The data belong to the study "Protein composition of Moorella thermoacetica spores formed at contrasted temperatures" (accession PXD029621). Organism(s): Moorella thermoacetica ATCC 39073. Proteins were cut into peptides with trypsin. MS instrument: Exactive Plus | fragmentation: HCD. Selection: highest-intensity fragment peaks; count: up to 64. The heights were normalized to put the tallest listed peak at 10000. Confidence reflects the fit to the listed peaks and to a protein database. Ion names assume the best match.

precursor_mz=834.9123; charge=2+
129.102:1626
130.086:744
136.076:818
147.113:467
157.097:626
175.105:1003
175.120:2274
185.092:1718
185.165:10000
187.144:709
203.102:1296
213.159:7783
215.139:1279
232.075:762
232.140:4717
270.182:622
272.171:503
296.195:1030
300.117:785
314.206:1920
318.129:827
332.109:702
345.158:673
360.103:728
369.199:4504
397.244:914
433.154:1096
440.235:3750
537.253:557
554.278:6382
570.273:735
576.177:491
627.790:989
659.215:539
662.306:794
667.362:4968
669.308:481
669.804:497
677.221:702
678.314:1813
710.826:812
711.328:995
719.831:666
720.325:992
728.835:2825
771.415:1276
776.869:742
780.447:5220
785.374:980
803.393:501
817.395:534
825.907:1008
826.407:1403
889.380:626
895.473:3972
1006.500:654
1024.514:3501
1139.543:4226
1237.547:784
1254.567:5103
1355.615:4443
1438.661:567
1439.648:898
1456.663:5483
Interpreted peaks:
175.120 y1 +R
232.140 y2 +G
369.199 y3 +H
440.235 y4 +A
554.278 y5 +N
667.362 y6 +L
780.447 y7 +L
895.473 y8 +D
1024.514 y9 +E
1139.543 y10 +D
570.273 y10 2+
1254.567 y11 +D
627.790 y11 2+
1355.615 y12 +T
678.314 y12 2+
1456.663 y13 +T
728.835 y13 2+
785.374 y14 2+ +L
213.159 b2 +VL
314.206 b3 +T
889.380 b8
537.253 y5-NH3
1006.500 y9-H2O
1237.547 y11-NH3
669.308 y12-H2O 2+
669.804 y12-NH3 2+
1438.661 y13-H2O
1439.648 y13-NH3
719.831 y13-H2O 2+
720.325 y13-NH3 2+
776.869 y14-NH3 2+
296.195 b3-H2O
397.244 b4-H2O
710.826 b13-NH3 2+
185.165 a2
825.907 prec-H2O 2+
185.092 int TT-H2O
187.144 int LT-CO
203.102 int TT
215.139 int LT
300.117 int TTD-H2O
318.129 int TTD
332.109 int TDD
360.103 int DDE
433.154 int TTDD
711.328 b13-NH3 2+ isotope
826.407 prec-H2O 2+ isotope
Peptide call: VLTTDDEDLLNAHGR
Conf.: secure
Molecular formula: C69H113N21O27
Theoretical neutral mass: 1667.8115 Da
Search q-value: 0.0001
Protein's organism: Moorella thermoacetica
Order not fixed by the main ion series: none